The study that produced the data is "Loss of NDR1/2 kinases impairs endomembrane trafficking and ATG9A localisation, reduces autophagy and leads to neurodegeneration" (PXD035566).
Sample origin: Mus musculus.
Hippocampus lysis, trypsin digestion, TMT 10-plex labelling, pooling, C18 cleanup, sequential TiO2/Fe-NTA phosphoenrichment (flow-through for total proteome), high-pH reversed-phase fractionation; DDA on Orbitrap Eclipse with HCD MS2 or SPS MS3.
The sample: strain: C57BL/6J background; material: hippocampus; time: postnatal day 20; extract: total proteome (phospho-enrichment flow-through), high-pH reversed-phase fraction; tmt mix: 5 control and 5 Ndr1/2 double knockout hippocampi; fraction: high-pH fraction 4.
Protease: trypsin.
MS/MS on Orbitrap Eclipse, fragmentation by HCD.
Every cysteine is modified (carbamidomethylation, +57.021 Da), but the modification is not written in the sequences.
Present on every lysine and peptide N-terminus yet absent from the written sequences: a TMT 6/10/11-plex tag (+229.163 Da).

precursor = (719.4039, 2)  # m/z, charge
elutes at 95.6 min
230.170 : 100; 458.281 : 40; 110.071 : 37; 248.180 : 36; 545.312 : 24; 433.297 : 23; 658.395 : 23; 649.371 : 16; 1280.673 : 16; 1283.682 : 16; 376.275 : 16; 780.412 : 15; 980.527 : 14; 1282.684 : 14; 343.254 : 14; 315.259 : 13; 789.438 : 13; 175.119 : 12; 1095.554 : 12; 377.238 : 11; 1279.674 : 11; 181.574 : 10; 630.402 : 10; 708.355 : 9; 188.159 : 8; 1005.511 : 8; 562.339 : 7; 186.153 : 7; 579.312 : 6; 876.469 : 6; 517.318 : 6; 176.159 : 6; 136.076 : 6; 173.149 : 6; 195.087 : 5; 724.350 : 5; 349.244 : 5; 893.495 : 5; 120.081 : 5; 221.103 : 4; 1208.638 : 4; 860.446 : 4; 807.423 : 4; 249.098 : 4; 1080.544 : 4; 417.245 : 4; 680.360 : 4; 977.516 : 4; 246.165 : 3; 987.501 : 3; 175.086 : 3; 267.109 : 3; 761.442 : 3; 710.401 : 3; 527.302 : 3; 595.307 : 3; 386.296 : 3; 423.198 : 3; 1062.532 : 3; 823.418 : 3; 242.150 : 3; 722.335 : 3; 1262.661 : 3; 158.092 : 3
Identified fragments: {"cleaved tag": 230.17, "a1": 315.26, "b1": 343.25, "y1": 376.28, "y2": 433.30, "b2": 458.28, "a3": 517.32, "b3-H2O": 527.30, "b3": 545.31, "y3": 562.34, "a4": 630.40, "y4": 649.37, "b4": 658.40, "p-H2O++": 710.40, "a5": 761.44, "y5": 780.41, "b5": 789.44, "b6": 876.47, "y6": 893.50, "a7": 977.52, "y7": 980.53, "b7-H2O": 987.50, "b7": 1005.51, "b8": 1062.53, "y8": 1095.55}
Matches:
1) LDSLMSEGK - 0.99
Mods: only the fixed ones
Molecular formula: C56[13C]8H110N12[15N]2O20S
Precursor error: -1.3 ppm
Matched intensity: 57%
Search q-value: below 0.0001
From protein: Dedicator of cytokinesis protein 4 (Dock4, P59764)
Residues: 1114-1122
Order not shown by the fragments: none